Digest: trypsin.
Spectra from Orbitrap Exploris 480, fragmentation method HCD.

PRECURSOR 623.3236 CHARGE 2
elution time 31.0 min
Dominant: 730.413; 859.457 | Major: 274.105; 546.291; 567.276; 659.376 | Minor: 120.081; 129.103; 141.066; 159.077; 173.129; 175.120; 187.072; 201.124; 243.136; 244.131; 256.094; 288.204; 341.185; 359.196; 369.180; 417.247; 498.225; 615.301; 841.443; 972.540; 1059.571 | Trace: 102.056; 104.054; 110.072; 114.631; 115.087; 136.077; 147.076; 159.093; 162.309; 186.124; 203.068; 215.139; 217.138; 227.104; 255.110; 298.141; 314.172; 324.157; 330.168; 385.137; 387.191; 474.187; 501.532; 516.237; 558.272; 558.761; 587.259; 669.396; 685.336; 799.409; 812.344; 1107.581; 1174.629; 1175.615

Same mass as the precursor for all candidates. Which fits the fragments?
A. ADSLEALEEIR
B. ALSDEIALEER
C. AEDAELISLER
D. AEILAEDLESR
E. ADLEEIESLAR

Select A (ADSLEALEEIR). Matched b and y ion counts: 13 for A, 6 for B, 2 for C, 2 for D and 3 for E.

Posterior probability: 0.99
Peak annotations:
102.056 → imm(E)
159.077 → a2
173.129 → int(SL-CO)
175.120 → y1
187.072 → b2
201.124 → int(SL)
203.068 → int(DS)
215.139 → int(LE-CO)
243.136 → int(LE)
256.094 → b3-H2O
274.105 → b3
288.204 → y2
314.172 → int(LEA)
330.168 → int(SLE)
359.196 → a4
369.180 → b4-H2O
387.191 → b4
417.247 → y3
498.225 → b5-H2O
516.237 → b5
546.291 → y4
659.376 → y5
730.413 → y6
841.443 → y7-H2O
859.457 → y7
972.540 → y8
1059.571 → y9